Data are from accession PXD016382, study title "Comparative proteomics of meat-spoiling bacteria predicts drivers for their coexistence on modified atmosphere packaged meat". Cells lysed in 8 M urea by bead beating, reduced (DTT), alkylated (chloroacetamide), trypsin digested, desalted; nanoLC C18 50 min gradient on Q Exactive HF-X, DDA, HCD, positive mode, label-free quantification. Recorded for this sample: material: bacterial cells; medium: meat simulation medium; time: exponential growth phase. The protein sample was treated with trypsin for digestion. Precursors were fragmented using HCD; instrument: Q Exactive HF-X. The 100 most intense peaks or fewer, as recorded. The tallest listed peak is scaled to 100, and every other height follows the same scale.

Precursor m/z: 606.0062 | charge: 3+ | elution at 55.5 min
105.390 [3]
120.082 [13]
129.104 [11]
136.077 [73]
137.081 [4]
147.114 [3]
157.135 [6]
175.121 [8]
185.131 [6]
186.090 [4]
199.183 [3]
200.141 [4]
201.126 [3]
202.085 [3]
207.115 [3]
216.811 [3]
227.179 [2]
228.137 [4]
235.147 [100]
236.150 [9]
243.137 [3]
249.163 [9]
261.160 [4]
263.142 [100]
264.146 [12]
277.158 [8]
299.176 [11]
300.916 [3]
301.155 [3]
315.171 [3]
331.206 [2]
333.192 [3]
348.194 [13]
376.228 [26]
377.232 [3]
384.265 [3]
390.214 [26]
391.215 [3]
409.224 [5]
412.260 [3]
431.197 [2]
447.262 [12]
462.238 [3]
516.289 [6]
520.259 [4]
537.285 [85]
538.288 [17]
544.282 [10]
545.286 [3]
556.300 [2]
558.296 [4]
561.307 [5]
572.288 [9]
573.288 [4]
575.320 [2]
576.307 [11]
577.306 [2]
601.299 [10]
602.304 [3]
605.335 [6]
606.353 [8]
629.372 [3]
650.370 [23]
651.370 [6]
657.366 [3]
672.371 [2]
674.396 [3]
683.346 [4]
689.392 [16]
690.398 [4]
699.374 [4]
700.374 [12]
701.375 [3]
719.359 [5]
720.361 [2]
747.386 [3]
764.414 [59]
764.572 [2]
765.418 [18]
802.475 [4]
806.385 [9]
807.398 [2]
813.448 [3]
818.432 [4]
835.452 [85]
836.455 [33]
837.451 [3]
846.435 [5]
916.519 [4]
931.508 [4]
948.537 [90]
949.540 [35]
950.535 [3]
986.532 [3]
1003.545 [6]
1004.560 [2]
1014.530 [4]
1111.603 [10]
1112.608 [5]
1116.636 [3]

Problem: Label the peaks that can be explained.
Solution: 147.114: y1, 261.160: y2, 348.194: y3, 447.262: y4, 576.307: y5, 689.392: y6, 802.475: y7, 916.519: y8, 1003.545: y9, 1116.636: y10, 601.299: b6, 301.155: b6++, 700.374: b7, 813.448: b8, 1014.530: b10, 835.452: b16++, 129.104: y1-H2O, 558.296: y5-H2O, 672.371: y6-NH3, 986.532: y9-NH3, 683.346: b7-NH3, 577.306: y5 isotope, 602.304: b6 isotope, 690.398: y6 isotope, 701.375: b7 isotope

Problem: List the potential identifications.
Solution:
  DKTANAVISNLLEVSNK	secure, 99%
Likely interfering peptide: VYLANIFGSAR (2+), giving 175.121: y1, 263.142: b2, 333.192: y3, 376.228: b3, 390.214: y4, 537.285: y5, 561.307: b5, 650.370: y6, 674.396: b6, 764.414: y7, 948.537: y9, 1111.603: y10